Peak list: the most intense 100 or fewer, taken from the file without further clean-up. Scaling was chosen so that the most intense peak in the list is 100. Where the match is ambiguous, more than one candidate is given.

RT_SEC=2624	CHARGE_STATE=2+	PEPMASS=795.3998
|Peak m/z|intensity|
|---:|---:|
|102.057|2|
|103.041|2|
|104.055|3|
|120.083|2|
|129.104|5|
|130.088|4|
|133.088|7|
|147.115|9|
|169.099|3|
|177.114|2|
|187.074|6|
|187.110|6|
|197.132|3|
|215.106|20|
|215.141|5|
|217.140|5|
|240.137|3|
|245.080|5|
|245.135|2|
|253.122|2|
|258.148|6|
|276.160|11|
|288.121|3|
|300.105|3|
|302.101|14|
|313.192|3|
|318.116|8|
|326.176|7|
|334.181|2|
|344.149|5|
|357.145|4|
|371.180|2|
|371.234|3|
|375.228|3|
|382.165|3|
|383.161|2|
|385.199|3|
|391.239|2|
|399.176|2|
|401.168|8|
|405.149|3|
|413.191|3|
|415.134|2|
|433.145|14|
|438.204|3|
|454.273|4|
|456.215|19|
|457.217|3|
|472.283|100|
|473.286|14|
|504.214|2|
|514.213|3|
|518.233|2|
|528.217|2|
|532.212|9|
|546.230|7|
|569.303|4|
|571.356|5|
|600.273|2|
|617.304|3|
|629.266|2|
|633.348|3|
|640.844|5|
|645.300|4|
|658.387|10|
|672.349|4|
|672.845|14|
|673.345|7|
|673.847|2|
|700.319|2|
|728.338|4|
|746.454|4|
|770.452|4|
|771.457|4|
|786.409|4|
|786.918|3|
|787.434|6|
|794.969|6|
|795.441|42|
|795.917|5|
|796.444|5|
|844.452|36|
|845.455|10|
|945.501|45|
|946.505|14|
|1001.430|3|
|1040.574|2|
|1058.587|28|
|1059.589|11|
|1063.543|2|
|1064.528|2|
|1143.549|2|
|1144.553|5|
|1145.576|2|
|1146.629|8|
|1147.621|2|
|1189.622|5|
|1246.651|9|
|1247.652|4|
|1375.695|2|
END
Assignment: VDEGMLTGESVPVEK, 99%
Modifications: none | Formula: C67H112N16O26S | Calculated mass: 1588.7654 Da | Mass error: +12.3 ppm | Share of listed intensity explained: 67% | Bond coverage: 13 of 14 | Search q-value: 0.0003 | Order taken from the database: V1-D2
Peak identities:
- 147.115: y1
- 276.160: y2
- 375.228: y3
- 472.283: y4
- 571.356: y5
- 658.387: y6
- 787.434: y7
- 844.452: y8
- 945.501: y9
- 1058.587: y10
- 1189.622: y11
- 1246.651: y12
- 1375.695: y13
- 215.106: b2
- 344.149: b3
- 401.168: b4
- 532.212: b5
- 645.300: b6
- 129.104: y1-H2O
- 130.088: y1-NH3
- 258.148: y2-H2O
- 454.273: y4-H2O
- 1040.574: y10-H2O
- 383.161: b4-H2O
- 728.338: b7-H2O
- 1001.430: b10-H2O
- 187.110: a2
- 617.304: a6
- 187.074: internal EG
- 197.132: internal VP
- 215.141: internal LT
- 217.140: internal ML-CO
- 245.080: internal DE
- 245.135: internal ML
- 288.121: internal TGE
- 300.105: internal EGM-H2O
- 302.101: internal DEG
- 318.116: internal EGM
- 326.176: internal PVE
- 433.145: internal DEGM
- 102.057: immonium E
- 104.055: immonium M
- 473.286: y4 iso1
- 845.455: y8 iso1
- 946.505: y9 iso1
- 1059.589: y10 iso1
- 1247.652: y12 iso1

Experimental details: The sample: material: bacterial cells; medium: meat simulation medium; time: exponential growth phase. Proteins were digested with trypsin. Acquisition: HCD on Q Exactive HF-X.